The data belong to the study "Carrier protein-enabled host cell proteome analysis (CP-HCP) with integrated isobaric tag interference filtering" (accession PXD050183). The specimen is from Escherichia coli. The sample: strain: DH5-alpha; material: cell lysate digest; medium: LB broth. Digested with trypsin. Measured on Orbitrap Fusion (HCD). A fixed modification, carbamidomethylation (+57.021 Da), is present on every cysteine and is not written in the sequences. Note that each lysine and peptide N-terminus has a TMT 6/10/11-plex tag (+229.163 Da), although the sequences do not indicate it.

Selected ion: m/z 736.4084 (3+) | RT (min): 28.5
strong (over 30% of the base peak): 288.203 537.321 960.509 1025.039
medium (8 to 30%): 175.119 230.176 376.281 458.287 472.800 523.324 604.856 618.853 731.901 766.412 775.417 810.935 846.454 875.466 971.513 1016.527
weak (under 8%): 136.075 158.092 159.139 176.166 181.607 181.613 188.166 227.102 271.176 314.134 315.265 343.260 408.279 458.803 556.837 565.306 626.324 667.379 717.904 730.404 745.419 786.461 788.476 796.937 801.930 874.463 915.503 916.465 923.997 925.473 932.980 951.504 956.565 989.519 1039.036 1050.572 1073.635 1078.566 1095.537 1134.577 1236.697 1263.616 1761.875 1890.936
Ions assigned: 376.281 y1; 556.837 y8^2; 565.306 b3; 626.324 b10^2; 730.404 precursor-18^3; 788.476 y5; 875.466 b7-18; 916.465 b16^2; 923.997 y16^2; 956.565 y7; 1095.537 b9
Peptide: MGFIGGTSDRPAPISDK (more likely than not)